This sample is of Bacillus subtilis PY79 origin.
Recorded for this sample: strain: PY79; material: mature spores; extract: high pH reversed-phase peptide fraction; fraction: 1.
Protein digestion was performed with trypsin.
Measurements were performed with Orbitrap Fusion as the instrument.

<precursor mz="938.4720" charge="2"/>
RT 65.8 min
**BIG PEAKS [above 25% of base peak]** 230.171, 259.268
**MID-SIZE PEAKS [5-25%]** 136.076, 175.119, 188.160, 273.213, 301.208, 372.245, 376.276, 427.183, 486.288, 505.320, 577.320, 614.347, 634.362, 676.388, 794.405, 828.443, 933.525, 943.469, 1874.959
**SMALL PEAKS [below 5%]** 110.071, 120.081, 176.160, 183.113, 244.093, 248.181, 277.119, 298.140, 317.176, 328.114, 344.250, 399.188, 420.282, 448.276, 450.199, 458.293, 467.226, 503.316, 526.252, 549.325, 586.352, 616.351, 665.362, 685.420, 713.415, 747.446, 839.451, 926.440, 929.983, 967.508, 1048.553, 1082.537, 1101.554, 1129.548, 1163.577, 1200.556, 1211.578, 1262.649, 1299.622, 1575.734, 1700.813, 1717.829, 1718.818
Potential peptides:
* (tmt)-AFEVYQDEVVYER (confidence 0.99)
Modifications: a TMT 6/10/11-plex tag on the N-terminus | Theoretical neutral mass: 1874.9253 Da | Matched intensity: 33% | Bonds covered: 10 of 12 | Source protein: CTP synthase (pyrG, P13242)
Identified fragments: imm(F) at 120.081; imm(Y) at 136.076; y1 at 175.119; whole tag at 230.171; a1 at 273.213; b1 at 301.208; a2 at 420.282; b2 at 448.276; y3-NH3 at 450.199; y3 at 467.226; a3 at 549.325; b3 at 577.320; y5 at 665.362; b4 at 676.388; y6 at 794.405; b5 at 839.451; b6 at 967.508; b7 at 1082.537; y9 at 1200.556; b8 at 1211.578; y10 at 1299.622; y12 at 1575.734
Likely co-fragmented peptide: (tmt)-AANQVDDWIEEK(tmt)/2 at m/z 938.49, with b2 at 372.245; y1 at 376.276; b3 at 486.288; y2 at 505.320; b4 at 614.347; y3 at 634.362; b5 at 713.415; y4 at 747.446; b6 at 828.443; y5 at 933.525; b7 at 943.469; y6 at 1048.553; b8 at 1129.548; y7 at 1163.577; y8 at 1262.649